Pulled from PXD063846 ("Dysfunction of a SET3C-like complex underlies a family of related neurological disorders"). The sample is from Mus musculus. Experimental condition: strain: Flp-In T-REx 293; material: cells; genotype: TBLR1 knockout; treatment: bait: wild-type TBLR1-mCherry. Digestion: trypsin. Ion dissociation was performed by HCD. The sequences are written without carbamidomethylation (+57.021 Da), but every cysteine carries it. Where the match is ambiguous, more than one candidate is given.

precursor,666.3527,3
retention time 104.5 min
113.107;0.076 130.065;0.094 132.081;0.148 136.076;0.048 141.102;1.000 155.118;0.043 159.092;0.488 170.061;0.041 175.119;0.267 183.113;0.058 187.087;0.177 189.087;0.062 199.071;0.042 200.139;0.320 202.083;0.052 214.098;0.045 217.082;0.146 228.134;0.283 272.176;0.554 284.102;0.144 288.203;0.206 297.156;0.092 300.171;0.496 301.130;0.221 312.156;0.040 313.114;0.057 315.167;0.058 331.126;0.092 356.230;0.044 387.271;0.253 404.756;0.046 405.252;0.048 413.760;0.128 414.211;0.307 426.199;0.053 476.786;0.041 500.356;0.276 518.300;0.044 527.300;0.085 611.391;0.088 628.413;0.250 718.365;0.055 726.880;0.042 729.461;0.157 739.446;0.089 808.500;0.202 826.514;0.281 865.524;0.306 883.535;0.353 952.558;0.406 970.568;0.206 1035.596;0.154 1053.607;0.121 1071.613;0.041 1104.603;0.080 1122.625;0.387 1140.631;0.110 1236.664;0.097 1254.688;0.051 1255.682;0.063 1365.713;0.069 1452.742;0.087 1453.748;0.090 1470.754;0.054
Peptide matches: no confident match
Observed mass: 1996.036 Da